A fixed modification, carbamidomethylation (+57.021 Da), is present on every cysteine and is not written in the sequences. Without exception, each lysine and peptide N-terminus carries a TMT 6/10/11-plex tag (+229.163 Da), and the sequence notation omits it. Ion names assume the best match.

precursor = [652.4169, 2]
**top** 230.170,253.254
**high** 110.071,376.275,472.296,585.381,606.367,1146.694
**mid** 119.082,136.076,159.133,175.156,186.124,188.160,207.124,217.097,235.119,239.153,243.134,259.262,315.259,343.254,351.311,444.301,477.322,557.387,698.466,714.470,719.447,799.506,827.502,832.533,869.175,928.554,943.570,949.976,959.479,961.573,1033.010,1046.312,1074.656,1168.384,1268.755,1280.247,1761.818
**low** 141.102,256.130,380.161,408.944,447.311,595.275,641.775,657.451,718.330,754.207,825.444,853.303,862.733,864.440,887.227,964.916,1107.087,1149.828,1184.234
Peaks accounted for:
376.28  y1
477.32  y2
606.37  y3
719.45  y4
832.53  y5
961.57  y6
343.25  b1
472.30  b2
585.38  b3
698.47  b4
827.50  b5
928.55  b6
943.57  y6-H2O
315.26  a1
444.30  a2
557.39  a3
799.51  a5
230.17  intact tag
Potential peptides: {"LEILETK": "25%", "LEIIETK": "25%", "IELIETK": "25%", "IEIIETK": "25%"}
Leucine and isoleucine cannot be told apart here.

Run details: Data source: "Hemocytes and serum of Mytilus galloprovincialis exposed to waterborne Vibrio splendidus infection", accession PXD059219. The sample originates from Mytilus galloprovincialis. Hemolymph pools centrifuged into hemocytes and serum; urea/thiourea/CHAPS lysis, acetone precipitation, TCEP/IAA, trypsin digestion; TMT-10plex labelling (5 control, 5 infected), high-pH reversed-phase fractionation into 8 fractions; nanoLC-MS/MS on LTQ-Orbitrap Elite. Protein digestion was performed with trypsin. The instrument was LTQ Orbitrap Elite.